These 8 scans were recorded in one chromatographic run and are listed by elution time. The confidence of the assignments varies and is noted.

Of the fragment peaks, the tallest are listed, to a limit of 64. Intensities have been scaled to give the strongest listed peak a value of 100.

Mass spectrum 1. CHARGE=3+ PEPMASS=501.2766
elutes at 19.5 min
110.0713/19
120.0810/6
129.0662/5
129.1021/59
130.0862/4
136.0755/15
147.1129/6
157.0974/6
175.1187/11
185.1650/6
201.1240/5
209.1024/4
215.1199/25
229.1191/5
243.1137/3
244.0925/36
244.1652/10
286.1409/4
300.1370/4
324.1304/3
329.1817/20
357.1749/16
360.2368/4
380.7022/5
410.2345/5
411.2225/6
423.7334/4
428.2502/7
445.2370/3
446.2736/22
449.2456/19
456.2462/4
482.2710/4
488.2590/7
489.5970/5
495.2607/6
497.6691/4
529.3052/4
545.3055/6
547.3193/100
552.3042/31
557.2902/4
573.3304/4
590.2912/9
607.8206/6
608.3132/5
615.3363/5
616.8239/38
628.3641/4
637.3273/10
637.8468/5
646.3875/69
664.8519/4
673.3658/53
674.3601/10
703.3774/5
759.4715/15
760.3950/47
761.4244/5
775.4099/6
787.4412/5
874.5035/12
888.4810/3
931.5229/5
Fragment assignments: 175.1187 y1; 423.7334 y6²⁺; 488.2590 y7²⁺; 552.3042 y8²⁺; 616.8239 y9²⁺; 673.3658 y10²⁺; 449.2456 y10³⁺; 482.2710 y11³⁺; 157.0974 b2; 607.8206 b10²⁺; 608.3132 y9-NH3²⁺; 664.8519 y10-NH3²⁺; 129.1021 a2
Sequence: GVLEKEC(+71.04)DRLIR (more likely than not, 70%)

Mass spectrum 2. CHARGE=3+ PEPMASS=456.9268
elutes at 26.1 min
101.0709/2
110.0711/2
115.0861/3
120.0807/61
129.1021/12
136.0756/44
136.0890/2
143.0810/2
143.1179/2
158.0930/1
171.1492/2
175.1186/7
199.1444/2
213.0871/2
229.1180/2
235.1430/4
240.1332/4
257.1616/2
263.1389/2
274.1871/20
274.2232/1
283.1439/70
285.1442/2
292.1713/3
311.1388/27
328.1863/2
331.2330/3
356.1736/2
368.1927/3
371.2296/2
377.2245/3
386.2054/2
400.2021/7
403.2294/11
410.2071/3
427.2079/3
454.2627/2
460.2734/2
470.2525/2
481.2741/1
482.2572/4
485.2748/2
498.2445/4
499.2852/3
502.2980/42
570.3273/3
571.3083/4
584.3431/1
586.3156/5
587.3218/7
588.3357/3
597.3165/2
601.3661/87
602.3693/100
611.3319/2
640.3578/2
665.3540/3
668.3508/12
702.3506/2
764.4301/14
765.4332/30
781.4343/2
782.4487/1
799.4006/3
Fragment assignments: 331.2330 y3; 460.2734 y4; 588.3357 y5; 143.0810 b2; 427.2079 b4; 498.2445 b5; 611.3319 b6; 668.3508 b7; 781.4343 b8; 640.3578 b12²⁺; 570.3273 y5-H2O; 571.3083 y5-NH3; 115.0861 a2; 470.2525 a5; 101.0709 imm. Q; 110.0711 imm. H; 120.0807 imm. F
Sequence: AAFHALGLQEKIA (almost certain, 98%)
Mods: none
Bonds covered: 9 of 12
Termini: one end was not made by the enzyme
Order taken from the database: F3-H4, K11-I12

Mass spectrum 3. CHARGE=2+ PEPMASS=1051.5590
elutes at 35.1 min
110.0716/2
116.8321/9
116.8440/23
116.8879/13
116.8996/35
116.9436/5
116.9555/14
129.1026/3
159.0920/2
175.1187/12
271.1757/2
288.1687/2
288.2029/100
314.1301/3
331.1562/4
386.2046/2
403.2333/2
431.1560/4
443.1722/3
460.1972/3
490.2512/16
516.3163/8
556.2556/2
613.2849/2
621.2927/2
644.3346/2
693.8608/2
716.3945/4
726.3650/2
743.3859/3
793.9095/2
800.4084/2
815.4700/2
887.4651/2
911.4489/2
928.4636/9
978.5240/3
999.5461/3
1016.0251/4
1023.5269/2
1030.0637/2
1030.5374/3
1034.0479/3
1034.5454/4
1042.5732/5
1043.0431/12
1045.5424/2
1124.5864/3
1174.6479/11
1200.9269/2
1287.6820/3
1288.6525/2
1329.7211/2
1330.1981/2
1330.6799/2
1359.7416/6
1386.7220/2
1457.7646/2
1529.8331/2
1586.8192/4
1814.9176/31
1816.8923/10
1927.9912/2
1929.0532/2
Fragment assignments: 175.1187 y1; 288.2029 y2; 403.2333 y3; 516.3163 y4; 716.3945 y6; 815.4700 y7; 978.5240 y8; 1174.6479 y10; 1359.7416 y12; 1529.8331 y14; 331.1562 b2; 460.1972 b3; 743.3859 b6; 800.4084 b7; 928.4636 b8; 1124.5864 b10; 644.3346 b11²⁺; 1386.7220 b12; 693.8608 b12²⁺; 1457.7646 b13; 1586.8192 b14; 793.9095 b14²⁺; 1814.9176 b16; 1927.9912 b17; 271.1757 y2-NH3; 386.2046 y3-NH3; 314.1301 b2-NH3; 443.1722 b3-NH3; 556.2556 b4-NH3; 613.2849 b5-NH3; 726.3650 b6-NH3; 911.4489 b8-NH3; 1043.0431 prec-NH3²⁺
Sequence: C(+71.04)RELGLGQPVYVAELDLR (more likely than not, 75%)

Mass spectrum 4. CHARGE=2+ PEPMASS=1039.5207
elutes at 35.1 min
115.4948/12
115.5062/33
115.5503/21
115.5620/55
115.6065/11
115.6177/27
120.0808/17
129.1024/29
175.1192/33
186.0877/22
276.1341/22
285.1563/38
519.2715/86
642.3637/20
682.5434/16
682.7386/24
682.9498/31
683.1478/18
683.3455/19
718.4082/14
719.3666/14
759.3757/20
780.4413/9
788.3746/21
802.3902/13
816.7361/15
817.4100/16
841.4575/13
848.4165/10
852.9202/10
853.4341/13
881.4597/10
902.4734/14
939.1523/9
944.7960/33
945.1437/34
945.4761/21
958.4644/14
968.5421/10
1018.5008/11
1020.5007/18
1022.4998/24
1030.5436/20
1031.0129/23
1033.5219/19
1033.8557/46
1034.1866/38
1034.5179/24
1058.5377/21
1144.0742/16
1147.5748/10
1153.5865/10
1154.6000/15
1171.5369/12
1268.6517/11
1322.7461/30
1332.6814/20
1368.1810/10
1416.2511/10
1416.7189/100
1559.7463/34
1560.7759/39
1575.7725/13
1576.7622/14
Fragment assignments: 175.1192 y1; 519.2715 y4; 802.3902 y7; 1020.5007 y9; 853.4341 y15²⁺; 276.1341 b2; 1058.5377 b9; 1559.7463 b14; 788.3746 y14-NH3²⁺; 1030.5436 a9; 1031.0129 prec-NH3²⁺; 120.0808 imm. F
Sequence: FQPLPGFRDFAPADC(+71.04)AVR (about even, 40%)

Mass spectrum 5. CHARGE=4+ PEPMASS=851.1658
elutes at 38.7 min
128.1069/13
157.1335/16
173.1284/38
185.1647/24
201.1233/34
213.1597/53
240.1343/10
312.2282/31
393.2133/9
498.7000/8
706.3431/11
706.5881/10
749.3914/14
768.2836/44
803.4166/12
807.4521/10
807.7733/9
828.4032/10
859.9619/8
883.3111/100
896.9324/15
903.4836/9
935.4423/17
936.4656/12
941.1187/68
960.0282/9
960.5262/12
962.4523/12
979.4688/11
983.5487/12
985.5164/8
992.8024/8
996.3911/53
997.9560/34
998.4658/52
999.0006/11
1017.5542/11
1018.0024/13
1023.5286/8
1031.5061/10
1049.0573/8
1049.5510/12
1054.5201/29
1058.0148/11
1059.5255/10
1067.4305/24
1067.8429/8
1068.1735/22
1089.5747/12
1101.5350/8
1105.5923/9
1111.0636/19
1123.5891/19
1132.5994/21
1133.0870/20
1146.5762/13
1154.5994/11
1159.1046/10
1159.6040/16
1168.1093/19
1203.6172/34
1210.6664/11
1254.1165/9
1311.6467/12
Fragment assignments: 768.2836 y8; 883.3111 y9; 996.3911 y10; 498.7000 y10²⁺; 1067.4305 y11; 1067.8429 y32³⁺; 1101.5350 y33³⁺; 201.1233 b2; 903.4836 b17²⁺; 960.0282 b18²⁺; 1132.5994 b22²⁺; 1168.1093 b23²⁺; 1203.6172 b24²⁺; 240.1343 b3-H2O; 1311.6467 b13-H2O; 1123.5891 b22-H2O²⁺; 1159.1046 b23-H2O²⁺; 1159.6040 b23-NH3²⁺; 173.1284 a2; 960.5262 b18²⁺ iso1; 1068.1735 y32³⁺ iso1
Sequence: VTGYTLEGHAKDGIIHLINSGSAALDGCM(+15.99)ACT(-18.01)GK (less likely, 35%)

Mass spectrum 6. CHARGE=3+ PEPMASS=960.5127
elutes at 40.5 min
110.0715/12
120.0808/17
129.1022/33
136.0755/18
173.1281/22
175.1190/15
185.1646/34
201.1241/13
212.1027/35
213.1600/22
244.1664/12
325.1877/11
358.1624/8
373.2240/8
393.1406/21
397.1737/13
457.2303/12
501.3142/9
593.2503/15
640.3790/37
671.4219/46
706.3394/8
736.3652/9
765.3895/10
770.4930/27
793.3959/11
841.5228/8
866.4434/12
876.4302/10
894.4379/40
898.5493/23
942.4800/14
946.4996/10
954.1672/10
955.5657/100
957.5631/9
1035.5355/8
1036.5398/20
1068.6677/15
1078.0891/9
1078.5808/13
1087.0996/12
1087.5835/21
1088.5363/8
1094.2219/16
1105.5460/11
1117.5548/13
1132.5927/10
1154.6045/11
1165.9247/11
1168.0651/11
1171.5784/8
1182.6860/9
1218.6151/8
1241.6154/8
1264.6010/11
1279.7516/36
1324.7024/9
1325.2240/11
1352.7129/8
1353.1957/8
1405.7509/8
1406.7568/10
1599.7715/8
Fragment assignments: 175.1190 y1; 501.3142 y5; 671.4219 y7; 770.4930 y8; 841.5228 y9; 898.5493 y10; 955.5657 y11; 1068.6677 y12; 1182.6860 y13; 1279.7516 y14; 640.3790 y14²⁺; 1087.0996 y22²⁺; 201.1241 b2; 593.2503 b5; 706.3394 b6; 1241.6154 b10; 1599.7715 b14; 1352.7129 b27²⁺; 1078.0891 y22-H2O²⁺; 1078.5808 y22-NH3²⁺; 173.1281 a2; 954.1672 prec-H2O³⁺; 212.1027 internal PN; 325.1877 internal PNI; 373.2240 internal PFK; 393.1406 internal YND; 736.3652 internal PFKYEA; 120.0808 imm. F; 136.0755 imm. Y
Sequence: TVYNDIPFKYEAGTPNIGGAVGLAAAIR picked at isotope +1 (almost certain, 99%)
Mods: none
Bonds covered: 14 of 27
Order taken from the database: T1-V2, Y3-D5, P7-Y10, E11-T14, G22-L23, A24-I27

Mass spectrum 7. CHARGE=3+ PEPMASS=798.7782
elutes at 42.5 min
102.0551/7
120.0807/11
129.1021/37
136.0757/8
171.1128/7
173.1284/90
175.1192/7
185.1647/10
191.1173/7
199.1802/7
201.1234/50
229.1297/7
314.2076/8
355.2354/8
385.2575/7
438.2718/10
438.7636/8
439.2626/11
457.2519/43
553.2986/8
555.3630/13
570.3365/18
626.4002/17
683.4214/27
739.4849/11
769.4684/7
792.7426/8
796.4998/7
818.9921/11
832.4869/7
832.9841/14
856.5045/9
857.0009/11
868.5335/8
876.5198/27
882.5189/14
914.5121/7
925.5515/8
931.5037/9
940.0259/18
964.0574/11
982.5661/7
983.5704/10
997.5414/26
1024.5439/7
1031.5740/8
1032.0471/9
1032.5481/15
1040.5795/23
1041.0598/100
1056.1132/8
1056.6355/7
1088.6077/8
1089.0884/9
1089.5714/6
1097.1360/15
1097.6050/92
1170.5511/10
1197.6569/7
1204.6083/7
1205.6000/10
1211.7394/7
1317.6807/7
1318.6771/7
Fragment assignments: 438.2718 y3; 553.2986 y4; 876.5198 y7; 438.7636 y7²⁺; 832.9841 y14²⁺; 882.5189 y15²⁺; 940.0259 y16²⁺; 997.5414 y17²⁺; 1041.0598 y18²⁺; 1097.6050 y19²⁺; 201.1234 b2; 314.2076 b3; 129.1021 y1-H2O; 931.5037 y16-NH3²⁺; 1032.0471 y18-H2O²⁺; 1032.5481 y18-NH3²⁺; 1088.6077 y19-H2O²⁺; 1089.0884 y19-NH3²⁺; 173.1284 a2; 1197.6569 prec²⁺; 171.1128 internal GL; 120.0807 imm. F; 136.0757 imm. Y
Sequence: SIISDDVFSRLN(+0.98)GLPLIDKYK (highly likely, 90%)
Mods: deamidation on N12
Bonds covered: 9 of 20
Order taken from the database: S1-I2, F8-L14, P15-I17, K19-K21

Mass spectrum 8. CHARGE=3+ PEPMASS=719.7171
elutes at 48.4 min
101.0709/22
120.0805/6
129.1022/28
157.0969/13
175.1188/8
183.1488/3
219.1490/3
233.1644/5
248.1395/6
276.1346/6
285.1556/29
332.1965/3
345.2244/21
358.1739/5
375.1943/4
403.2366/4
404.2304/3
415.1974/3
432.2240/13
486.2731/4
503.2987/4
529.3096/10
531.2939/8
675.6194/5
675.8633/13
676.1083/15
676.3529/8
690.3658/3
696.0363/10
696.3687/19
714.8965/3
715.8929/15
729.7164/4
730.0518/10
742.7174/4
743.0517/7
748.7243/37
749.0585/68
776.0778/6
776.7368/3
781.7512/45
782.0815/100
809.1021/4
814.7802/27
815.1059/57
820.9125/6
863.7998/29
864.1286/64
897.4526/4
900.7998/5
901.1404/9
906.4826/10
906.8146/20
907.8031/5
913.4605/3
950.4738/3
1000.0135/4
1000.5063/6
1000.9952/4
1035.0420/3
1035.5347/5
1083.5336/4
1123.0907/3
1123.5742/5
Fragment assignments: 175.1188 y1; 375.1943 y3; 897.4526 y9; 1083.5336 y10; 820.9125 y15²⁺; 332.1965 b3; 403.2366 b4; 358.1739 y3-NH3; 233.1644 a2; 120.0805 imm. F
Sequence: FIAALPIEAFWGVGHATAER picked at isotope +1 (about even, 55%)

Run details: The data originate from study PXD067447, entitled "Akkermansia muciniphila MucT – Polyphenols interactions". Source organism: Akkermansia muciniphila ATCC BAA-835. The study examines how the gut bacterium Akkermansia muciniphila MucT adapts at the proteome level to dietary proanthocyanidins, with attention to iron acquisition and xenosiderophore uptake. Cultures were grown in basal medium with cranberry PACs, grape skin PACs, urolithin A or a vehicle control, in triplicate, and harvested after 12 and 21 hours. Recorded for this sample: strain: MucT (ATCC BAA-835); material: cells; medium: basal medium; treatment: vehicle control; time: 12 h. Peptides were generated by digestion with trypsin. Measured on Orbitrap Exploris 480 (HCD).